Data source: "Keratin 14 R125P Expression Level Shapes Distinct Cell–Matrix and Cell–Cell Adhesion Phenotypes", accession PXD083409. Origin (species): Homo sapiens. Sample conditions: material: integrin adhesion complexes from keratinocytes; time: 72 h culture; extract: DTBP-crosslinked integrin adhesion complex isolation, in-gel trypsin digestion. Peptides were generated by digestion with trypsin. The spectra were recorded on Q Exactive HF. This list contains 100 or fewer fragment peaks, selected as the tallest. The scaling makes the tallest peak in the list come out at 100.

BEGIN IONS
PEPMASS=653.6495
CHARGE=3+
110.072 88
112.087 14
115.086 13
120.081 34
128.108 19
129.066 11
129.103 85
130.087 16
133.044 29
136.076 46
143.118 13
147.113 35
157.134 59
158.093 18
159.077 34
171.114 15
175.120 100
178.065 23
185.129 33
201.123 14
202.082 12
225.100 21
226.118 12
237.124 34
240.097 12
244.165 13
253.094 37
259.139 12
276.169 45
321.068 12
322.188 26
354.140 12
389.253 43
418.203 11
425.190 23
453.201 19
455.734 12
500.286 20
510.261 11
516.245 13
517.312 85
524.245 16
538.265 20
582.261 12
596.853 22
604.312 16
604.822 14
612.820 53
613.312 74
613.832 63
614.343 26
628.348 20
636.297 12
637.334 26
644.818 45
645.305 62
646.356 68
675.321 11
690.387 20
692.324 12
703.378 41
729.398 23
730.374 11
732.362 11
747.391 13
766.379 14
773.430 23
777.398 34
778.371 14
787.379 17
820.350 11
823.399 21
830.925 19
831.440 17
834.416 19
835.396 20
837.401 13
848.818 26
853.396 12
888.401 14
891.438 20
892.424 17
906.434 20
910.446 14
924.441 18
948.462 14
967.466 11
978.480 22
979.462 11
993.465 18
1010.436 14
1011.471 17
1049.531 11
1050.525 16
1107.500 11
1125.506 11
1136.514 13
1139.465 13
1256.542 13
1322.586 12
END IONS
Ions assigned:
* 175.120 = y1 +R
* 276.169 = y2 +T
* 389.253 = y3 +L
* 517.312 = y4 +Q
* 703.378 = y5 +E(cam)
* 834.416 = y6 +M
* 948.462 = y7 +N
* 823.399 = y14^2
* 185.129 = b2 +LA
* 538.265 = b5 +ESH
* 637.334 = b6 +V
* 766.379 = b7 +E
* 924.441 = b9 +SA
* 1011.471 = b10 +S
* 158.093 = y1-NH3
* 259.139 = y2-NH3
* 500.286 = y4-NH3
* 835.396 = b8-H2O
* 418.203 = b8-H2O^2
* 906.434 = b9-H2O
* 993.465 = b10-H2O
* 1107.500 = b11-H2O
* 157.134 = a2
* 354.140 = internal ESH
* 110.072 = H immonium
* 112.087 = R-NH3 immonium
Candidates: {"LAESHVESASNME(cam)QLTR": "65%", "LAESHVESASNM(cam)EQLTR": "5%"}
The fragments leave the site open.
Precursor neutral mass: 1957.927 Da